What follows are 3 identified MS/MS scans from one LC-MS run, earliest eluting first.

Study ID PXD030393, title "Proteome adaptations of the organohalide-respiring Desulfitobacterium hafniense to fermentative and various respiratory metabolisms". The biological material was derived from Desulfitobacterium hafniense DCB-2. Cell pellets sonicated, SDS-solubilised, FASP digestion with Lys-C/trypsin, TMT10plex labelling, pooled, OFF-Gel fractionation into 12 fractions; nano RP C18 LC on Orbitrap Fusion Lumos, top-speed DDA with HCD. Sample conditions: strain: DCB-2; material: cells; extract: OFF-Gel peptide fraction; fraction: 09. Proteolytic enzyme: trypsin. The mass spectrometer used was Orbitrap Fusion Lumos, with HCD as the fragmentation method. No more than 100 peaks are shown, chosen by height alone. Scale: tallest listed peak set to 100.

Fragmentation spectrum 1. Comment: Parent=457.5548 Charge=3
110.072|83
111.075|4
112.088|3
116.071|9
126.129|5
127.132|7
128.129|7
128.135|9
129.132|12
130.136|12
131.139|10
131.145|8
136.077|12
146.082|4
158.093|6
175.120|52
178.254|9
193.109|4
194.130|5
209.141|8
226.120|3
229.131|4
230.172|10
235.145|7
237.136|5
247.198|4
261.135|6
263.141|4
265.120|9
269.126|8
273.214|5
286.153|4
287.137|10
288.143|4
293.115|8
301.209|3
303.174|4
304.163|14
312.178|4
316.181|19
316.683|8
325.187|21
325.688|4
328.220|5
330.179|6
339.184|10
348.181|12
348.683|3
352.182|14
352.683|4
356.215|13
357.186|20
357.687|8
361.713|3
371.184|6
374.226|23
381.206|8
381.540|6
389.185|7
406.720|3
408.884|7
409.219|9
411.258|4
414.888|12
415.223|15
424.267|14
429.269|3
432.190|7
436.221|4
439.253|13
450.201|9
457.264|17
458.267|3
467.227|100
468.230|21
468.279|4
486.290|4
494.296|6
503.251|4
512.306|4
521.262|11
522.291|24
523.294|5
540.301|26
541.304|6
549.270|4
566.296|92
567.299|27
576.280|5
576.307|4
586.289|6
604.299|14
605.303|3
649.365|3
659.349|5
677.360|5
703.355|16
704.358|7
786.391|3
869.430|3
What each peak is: 175.120 -> y(1) +R; 304.163 -> y(2) +E; 467.227 -> y(3) +Y; 566.296 -> y(4) +V; 703.355 -> y(5) +H; 352.182 -> y(5)++; 521.262 -> b(2) +[TMT6plex]-QM[Dioxidation]; 158.093 -> y(1)-NH3; 286.153 -> y(2)-H2O; 287.137 -> y(2)-NH3; 450.201 -> y(3)-NH3; 549.270 -> y(4)-NH3; 786.391 -> y(6)-CH4SO; 503.251 -> b(2)-H2O; 604.299 -> b(3)-CH4SO; 436.221 -> p-CH4SO+++; 209.141 -> int(HV-CO); 235.145 -> int(VY-CO); 237.136 -> int(HV); 263.141 -> int(VY); 265.120 -> int(YE-CO); 293.115 -> int(YE); 110.072 -> Imm-H; 112.088 -> Imm-R-NH3; 136.077 -> Imm-Y; 230.172 -> intact tag; 126.129 -> reporter; 127.132 -> reporter; 128.129 -> reporter; 128.135 -> reporter; 129.132 -> reporter; 130.136 -> reporter; 131.139 -> reporter; 131.145 -> reporter; 111.075 -> Imm-H iso1; 352.683 -> y(5)++ iso1; 468.230 -> y(3) iso1; 567.299 -> y(4) iso1; 605.303 -> b(3)-CH4SO iso1; 704.358 -> y(5) iso1
Peptide: [TMT6plex]-QM[Dioxidation]M[Oxidation]HVYER (highly likely, 90%)

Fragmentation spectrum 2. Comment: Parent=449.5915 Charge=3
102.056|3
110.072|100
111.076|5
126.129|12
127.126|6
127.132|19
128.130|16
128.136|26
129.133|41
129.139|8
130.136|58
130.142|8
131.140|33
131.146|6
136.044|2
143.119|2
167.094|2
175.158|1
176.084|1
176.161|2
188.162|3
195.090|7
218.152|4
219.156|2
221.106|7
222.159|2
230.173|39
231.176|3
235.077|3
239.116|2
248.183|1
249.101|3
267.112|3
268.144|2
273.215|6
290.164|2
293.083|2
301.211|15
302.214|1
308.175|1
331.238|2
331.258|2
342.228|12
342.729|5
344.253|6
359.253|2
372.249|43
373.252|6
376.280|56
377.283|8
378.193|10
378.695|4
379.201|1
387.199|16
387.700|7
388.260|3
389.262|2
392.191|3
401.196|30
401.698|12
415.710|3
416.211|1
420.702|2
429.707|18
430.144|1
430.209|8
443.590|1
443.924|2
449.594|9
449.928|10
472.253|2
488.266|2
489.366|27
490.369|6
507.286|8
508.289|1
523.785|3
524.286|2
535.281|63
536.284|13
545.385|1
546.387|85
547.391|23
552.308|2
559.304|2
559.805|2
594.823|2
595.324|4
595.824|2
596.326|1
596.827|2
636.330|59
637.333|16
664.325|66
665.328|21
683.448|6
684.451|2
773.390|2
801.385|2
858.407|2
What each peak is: 376.280 -> y(1) +K[TMT6plex]; 489.366 -> y(2) +L; 546.387 -> y(3) +G; 683.448 -> y(4) +H; 342.228 -> y(4)++; 488.266 -> y(6)++ +M[Dioxidation]E; 523.785 -> y(7)++ +A; 301.211 -> b(1) +[TMT6plex]-A; 372.249 -> b(2) +A; 535.281 -> b(3) +M[Dioxidation]; 664.325 -> b(4) +E; 801.385 -> b(5) +H; 401.196 -> b(5)++; 858.407 -> b(6) +G; 429.707 -> b(6)++; 359.253 -> y(1)-NH3; 392.191 -> b(5)-H2O++; 420.702 -> b(6)-H2O++; 273.215 -> a(1); 344.253 -> a(2); 507.286 -> a(3); 636.330 -> a(4); 773.390 -> a(5); 443.590 -> p-H2O+++; 449.594 -> p+++; 167.094 -> int(HG-CO); 195.090 -> int(HG); 235.077 -> int(AM[Dioxidation]); 239.116 -> int(EH-CO); 249.101 -> int(EH-H2O); 267.112 -> int(EH); 293.083 -> int(M[Dioxidation]E); 308.175 -> int(HGL); 430.144 -> int(M[Dioxidation]EH); 102.056 -> Imm-E; 110.072 -> Imm-H; 230.173 -> intact tag; 126.129 -> reporter; 127.126 -> reporter; 127.132 -> reporter; 128.130 -> reporter; 128.136 -> reporter; 129.133 -> reporter; 129.139 -> reporter; 130.136 -> reporter; 130.142 -> reporter; 131.140 -> reporter; 131.146 -> reporter; 111.076 -> Imm-H iso1; 231.176 -> intact tag iso1; 302.214 -> b(1) iso1; 342.729 -> y(4)++ iso1; 373.252 -> b(2) iso1; 377.283 -> y(1) iso1; 401.698 -> b(5)++ iso1; 430.209 -> b(6)++ iso1; 443.924 -> p-H2O+++ iso1; 449.928 -> p+++ iso1; 490.369 -> y(2) iso1; 508.289 -> a(3) iso1; 524.286 -> y(7)++ iso1; 536.284 -> b(3) iso1; 547.391 -> y(3) iso1; 637.333 -> a(4) iso1; 665.328 -> b(4) iso1; 684.451 -> y(4) iso1
Peptide: [TMT6plex]-AAM[Dioxidation]EHGLK[TMT6plex] (highly likely, 90%)

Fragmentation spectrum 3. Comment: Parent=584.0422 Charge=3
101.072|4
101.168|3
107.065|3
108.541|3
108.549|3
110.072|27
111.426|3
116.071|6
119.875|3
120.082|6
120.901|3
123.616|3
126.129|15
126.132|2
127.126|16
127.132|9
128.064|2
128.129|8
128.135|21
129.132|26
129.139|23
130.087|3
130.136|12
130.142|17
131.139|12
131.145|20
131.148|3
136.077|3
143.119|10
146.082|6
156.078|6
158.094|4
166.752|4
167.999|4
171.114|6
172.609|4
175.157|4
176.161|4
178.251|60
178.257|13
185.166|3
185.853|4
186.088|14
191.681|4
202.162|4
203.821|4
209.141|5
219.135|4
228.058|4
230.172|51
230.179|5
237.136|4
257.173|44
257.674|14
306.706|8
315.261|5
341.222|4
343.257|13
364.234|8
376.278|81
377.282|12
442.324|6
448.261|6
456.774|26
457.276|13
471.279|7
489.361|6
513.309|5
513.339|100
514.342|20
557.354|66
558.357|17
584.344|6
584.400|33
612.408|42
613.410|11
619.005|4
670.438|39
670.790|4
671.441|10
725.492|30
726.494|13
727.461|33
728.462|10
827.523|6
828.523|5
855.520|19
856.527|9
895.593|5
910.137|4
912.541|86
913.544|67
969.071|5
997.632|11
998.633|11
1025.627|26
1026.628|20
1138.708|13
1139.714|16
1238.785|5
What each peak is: 376.278 -> y(1) +K[TMT6plex]; 513.339 -> y(2) +H; 257.173 -> y(2)++; 612.408 -> y(3) +V; 306.706 -> y(3)++; 725.492 -> y(4) +L; 895.593 -> y(6) +GI; 343.257 -> b(1) +[TMT6plex]-L; 442.324 -> b(2) +V; 557.354 -> b(3) +D; 670.438 -> b(4) +L; 727.461 -> b(5) +G; 855.520 -> b(6) +Q; 912.541 -> b(7) +G; 1025.627 -> b(8) +I; 1138.708 -> b(9) +L; 315.261 -> a(1); 827.523 -> a(6); 997.632 -> a(8); 143.119 -> int(LG-CO); 158.094 -> int(GQ-CO); 171.114 -> int(LG); 186.088 -> int(GQ); 209.141 -> int(VH-CO); 237.136 -> int(VH); 101.072 -> Imm-Q; 110.072 -> Imm-H; 230.172 -> intact tag; 126.129 -> reporter; 126.132 -> reporter; 127.126 -> reporter; 127.132 -> reporter; 128.129 -> reporter; 128.135 -> reporter; 129.132 -> reporter; 129.139 -> reporter; 130.136 -> reporter; 130.142 -> reporter; 131.139 -> reporter; 131.145 -> reporter; 131.148 -> reporter; 257.674 -> y(2)++ iso1; 377.282 -> y(1) iso1; 514.342 -> y(2) iso1; 558.357 -> b(3) iso1; 613.410 -> y(3) iso1; 671.441 -> b(4) iso1; 726.494 -> y(4) iso1; 728.462 -> b(5) iso1; 828.523 -> a(6) iso1; 856.527 -> b(6) iso1; 913.544 -> b(7) iso1; 998.633 -> a(8) iso1; 1026.628 -> b(8) iso1; 1139.714 -> b(9) iso1
Peptide: [TMT6plex]-LVDLGQGILVHK[TMT6plex] (almost certain, 99%)